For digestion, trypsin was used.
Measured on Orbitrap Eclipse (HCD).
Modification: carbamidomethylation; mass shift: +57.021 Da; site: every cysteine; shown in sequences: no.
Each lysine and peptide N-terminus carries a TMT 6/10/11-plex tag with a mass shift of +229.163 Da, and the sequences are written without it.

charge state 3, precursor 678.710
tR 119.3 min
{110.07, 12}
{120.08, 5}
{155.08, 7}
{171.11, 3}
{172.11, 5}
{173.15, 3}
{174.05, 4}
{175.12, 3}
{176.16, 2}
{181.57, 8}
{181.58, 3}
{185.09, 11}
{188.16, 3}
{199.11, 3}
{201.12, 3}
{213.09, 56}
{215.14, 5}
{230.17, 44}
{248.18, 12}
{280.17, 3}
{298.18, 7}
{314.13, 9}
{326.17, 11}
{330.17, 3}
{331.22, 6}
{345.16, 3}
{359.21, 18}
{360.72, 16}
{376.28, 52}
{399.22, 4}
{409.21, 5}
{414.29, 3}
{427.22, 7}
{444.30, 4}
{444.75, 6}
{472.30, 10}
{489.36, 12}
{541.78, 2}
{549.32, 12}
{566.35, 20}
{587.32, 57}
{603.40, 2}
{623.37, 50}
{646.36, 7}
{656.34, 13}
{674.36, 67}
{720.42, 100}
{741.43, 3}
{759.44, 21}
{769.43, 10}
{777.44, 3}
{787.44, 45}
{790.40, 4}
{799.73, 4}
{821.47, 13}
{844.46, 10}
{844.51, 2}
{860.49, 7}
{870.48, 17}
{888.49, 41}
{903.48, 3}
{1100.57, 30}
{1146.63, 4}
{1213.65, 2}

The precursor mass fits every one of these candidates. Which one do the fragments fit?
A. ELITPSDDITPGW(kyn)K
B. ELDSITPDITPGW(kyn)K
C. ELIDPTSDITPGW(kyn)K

B
Tally of matched b and y ions: 10 for A, 15 for B and 10 for C.

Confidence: 0.90
Peaks accounted for: {"720.42": "y4", "674.36": "b4", "587.32": "b3", "213.09": "int. PD", "376.28": "y1", "623.37": "y3", "787.44": "b5", "230.17": "cleaved tag", "888.49": "b6", "1100.57": "b8", "759.44": "a5", "566.35": "y2", "359.21": "b1", "870.48": "b6-H2O", "360.72": "y4²⁺", "656.34": "b4-H2O", "821.47": "y5", "549.32": "y2-NH3", "326.17": "int. PDI", "185.09": "int. PD-CO", "472.30": "b2", "769.43": "b5-H2O", "314.13": "int. TPD", "646.36": "a4", "860.49": "a6", "155.08": "int. PG", "427.22": "int. ITPD", "331.22": "a1", "215.14": "int. IT", "444.30": "a2", "1146.63": "y8", "399.22": "int. SITP", "201.12": "int. SI", "171.11": "int. TP-CO", "330.17": "int. DIT", "345.16": "int. PGW(kyn)", "199.11": "int. TP", "1213.65": "b9"}